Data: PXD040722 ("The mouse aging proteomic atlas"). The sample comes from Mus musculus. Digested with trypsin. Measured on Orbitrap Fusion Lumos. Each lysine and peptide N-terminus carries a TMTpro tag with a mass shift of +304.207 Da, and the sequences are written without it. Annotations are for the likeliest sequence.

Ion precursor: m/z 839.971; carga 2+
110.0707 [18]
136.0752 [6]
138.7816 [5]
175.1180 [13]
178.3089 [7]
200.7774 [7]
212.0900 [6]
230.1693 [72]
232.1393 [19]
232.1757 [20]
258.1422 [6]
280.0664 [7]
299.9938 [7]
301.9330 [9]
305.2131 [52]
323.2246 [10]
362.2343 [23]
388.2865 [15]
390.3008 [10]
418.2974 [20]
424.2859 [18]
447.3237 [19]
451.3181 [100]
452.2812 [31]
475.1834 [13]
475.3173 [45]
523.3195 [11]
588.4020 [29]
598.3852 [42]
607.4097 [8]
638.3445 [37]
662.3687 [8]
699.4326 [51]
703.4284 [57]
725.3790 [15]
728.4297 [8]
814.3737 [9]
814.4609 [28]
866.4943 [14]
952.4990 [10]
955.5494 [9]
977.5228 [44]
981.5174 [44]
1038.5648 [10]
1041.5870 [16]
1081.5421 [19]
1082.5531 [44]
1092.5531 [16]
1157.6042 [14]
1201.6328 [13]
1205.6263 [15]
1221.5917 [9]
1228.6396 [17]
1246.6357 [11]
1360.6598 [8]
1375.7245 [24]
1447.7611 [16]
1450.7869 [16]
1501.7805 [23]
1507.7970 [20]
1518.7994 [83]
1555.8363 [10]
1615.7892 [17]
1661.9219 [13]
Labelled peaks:
m/z 451.3181: y_1
m/z 598.3852: y_2
m/z 1041.5870: y_6
m/z 452.2812: b_1
m/z 523.3195: b_2
m/z 638.3445: b_3
m/z 725.3790: b_4
m/z 952.4990: b_6
m/z 1081.5421: b_7
m/z 424.2859: a_1
m/z 305.2131: tag ion
Possible peptides:
- FADSLNEFK (prob. 0.99)
Molecular formula: C65[13C]14H121N13[15N]4O22
Theoretical neutral mass: 1677.9223 Da
Matched intensity: 25%
Bond coverage: 7 of 8
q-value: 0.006
Organism: Mus musculus
Measured neutral mass: 1677.927 Da
Order not fixed by the main ion series: L5-N6